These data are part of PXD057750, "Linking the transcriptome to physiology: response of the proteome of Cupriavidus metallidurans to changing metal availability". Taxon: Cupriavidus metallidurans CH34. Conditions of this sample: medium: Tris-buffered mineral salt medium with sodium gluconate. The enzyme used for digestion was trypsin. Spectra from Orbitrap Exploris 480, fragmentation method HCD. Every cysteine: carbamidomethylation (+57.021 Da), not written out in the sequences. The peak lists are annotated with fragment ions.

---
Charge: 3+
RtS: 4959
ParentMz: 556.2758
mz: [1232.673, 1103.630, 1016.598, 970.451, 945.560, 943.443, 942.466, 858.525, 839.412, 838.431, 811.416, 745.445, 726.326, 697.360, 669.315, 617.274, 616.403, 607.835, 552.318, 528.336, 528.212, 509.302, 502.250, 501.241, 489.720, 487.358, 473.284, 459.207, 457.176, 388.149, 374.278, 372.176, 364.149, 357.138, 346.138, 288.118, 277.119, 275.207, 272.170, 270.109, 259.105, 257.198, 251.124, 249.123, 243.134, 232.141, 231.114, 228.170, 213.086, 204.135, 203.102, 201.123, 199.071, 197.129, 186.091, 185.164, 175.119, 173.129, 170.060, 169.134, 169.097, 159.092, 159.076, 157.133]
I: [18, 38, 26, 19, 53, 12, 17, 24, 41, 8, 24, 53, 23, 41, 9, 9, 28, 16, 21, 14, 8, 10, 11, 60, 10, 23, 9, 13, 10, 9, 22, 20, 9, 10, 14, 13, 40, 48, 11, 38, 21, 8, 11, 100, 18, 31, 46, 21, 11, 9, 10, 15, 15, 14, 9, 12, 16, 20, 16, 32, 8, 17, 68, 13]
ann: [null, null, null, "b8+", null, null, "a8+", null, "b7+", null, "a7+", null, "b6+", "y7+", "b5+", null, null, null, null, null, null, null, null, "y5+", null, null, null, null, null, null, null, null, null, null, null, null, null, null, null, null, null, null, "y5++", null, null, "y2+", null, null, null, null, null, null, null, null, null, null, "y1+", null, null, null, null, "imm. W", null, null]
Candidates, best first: {"RPNWDGLMPVPGDGR": 0.99}
Modifications: none
Precursor mass error: +0.6 ppm
Matched intensity: 22%
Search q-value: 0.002
Organism: Cupriavidus metallidurans